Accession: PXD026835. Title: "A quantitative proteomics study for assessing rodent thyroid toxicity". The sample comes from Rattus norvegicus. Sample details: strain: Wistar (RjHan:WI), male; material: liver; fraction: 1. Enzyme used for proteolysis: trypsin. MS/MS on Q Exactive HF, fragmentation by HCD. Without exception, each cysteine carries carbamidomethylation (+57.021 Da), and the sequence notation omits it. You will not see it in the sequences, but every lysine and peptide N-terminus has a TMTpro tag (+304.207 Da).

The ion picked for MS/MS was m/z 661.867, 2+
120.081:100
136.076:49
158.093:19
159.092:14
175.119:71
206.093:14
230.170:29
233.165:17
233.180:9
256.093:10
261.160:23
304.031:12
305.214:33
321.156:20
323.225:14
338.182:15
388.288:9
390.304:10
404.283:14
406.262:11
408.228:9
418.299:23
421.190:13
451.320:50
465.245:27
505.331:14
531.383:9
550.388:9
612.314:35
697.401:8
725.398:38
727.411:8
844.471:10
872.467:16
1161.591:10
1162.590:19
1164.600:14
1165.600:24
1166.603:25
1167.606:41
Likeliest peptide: CFLFIYR [near certain, 99%]
Mods: only the fixed ones | Share of listed intensity explained: 55% | Cleavages seen: 6 of 6 | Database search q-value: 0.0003 | Observed mass: 1321.719 Da | Residues the ladder does not order: none
Assigned peaks: 175.119 [y(1)]; 338.182 [y(2)]; 465.245 [b(1)]; 612.314 [b(2)]; 725.398 [b(3)]; 872.467 [b(4)]; 158.093 [y(1)-NH3]; 321.156 [y(2)-NH3]; 697.401 [a(3)]; 844.471 [a(4)]; 233.165 [int FL-CO]; 261.160 [int FL]; 408.228 [int FLF]; 120.081 [Imm-F]; 136.076 [Imm-Y]; 305.214 [intact tag]